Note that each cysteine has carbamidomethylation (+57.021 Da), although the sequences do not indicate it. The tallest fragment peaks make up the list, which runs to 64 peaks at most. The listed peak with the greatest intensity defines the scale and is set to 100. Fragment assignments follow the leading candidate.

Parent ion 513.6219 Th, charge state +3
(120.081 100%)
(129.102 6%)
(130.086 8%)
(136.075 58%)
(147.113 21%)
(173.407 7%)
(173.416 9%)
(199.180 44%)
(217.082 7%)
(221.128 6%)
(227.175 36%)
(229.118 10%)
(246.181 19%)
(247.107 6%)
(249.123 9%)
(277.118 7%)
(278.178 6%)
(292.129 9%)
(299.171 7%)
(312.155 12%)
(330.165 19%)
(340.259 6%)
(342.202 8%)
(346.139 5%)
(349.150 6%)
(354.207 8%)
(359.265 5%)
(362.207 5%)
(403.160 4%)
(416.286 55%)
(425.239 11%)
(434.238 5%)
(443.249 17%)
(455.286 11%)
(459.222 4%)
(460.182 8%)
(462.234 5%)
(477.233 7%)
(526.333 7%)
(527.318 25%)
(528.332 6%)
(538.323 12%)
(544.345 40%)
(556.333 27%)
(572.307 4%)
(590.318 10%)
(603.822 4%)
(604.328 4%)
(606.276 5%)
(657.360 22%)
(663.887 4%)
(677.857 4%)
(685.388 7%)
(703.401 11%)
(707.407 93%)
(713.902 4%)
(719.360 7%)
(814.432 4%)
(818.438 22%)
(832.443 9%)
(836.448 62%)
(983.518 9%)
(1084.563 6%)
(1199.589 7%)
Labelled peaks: 147.113 (y1 +K), 246.181 (y2 +V), 359.265 (y3 +L), 416.286 (y4 +G), 544.345 (y5 +Q), 707.407 (y6 +Y), 354.207 (y6++), 836.448 (y7 +E), 983.518 (y8 +F), 1084.563 (y9 +T), 1199.589 (y10 +D), 227.175 (b2 +LL), 340.259 (b3 +L), 455.286 (b4 +D), 556.333 (b5 +T), 703.401 (b6 +F), 832.443 (b7 +E), 129.102 (y1-H2O), 130.086 (y1-NH3), 527.318 (y5-NH3), 818.438 (y7-H2O), 538.323 (b5-H2O), 685.388 (b6-H2O), 814.432 (b7-H2O), 199.180 (a2), 217.082 (int DT), 221.128 (int TF-CO), 229.118 (int LD), 249.123 (int TF), 277.118 (int FE), 292.129 (int YQ), 299.171 (int QGL), 312.155 (int LDT-H2O), 330.165 (int LDT), 342.202 (int LLD), 349.150 (int YQG), 443.249 (int LLDT), 462.234 (int YQGL), 477.233 (int LDTF), 120.081 (Imm-F), 136.075 (Imm-Y)
Top candidate: LLLDTFEYQGLVK, 0.99
Mods: none
Chemical formula: C73H115N15O21
Theoretical neutral mass: 1537.8392 Da
Intensity explained: 85%
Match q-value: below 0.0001
Protein match: Centromere protein V (CENPV, Q7Z7K6)
Neutral mass: 1537.844 Da

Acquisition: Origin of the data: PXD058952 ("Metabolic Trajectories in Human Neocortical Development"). Sample origin: Homo sapiens. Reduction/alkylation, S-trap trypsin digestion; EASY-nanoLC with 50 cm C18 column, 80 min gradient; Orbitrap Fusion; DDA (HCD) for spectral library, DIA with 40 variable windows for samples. Digest: trypsin. The peptide ions were fragmented by HCD; the mass spectrometer was Orbitrap Fusion.